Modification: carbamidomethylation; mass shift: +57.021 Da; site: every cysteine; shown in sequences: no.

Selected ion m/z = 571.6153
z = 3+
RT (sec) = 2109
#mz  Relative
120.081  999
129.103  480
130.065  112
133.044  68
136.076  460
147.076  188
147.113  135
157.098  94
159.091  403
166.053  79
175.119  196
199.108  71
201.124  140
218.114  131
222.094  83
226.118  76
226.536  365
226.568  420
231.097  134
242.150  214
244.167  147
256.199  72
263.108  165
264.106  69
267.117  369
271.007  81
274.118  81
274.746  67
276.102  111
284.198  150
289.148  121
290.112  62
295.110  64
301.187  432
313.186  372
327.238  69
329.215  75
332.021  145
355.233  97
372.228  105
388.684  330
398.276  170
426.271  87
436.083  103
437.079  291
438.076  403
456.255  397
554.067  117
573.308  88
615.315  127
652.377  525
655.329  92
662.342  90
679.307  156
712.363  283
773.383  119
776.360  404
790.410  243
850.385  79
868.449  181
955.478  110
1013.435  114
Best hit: KYLAEGQFPSGSM[Oxidation]GPK [0.90]
Calculated monoisotopic mass: 1711.8240 Da
Precursor error: +0.1 ppm
Matched intensity: 34%
Bond coverage: 6 of 15
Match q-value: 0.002
From protein: Carbamate kinase (Ferpe_2062, H9UF15)
Protein positions: 259-274
Taxon: Fervidobacterium pennivorans
Fragment ions:
- 120.081: F immonium
- 129.103: y1-H2O
- 136.076: Y immonium
- 301.187: y3
- 776.360: y8
- 388.684: y8++
- 712.363: y8-CH4SO
- 790.410: b7
- 679.307: y7
- 244.167: y2
- 147.113: y1
- 773.383: b7-NH3

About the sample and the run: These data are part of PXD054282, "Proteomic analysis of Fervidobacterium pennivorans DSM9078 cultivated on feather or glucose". Organism: Fervidobacterium pennivorans DSM 9078. Experimental condition: strain: DSM 9078; genome: CP003260. Proteolytic enzyme: trypsin. The mass spectrometer was Orbitrap Exploris 480.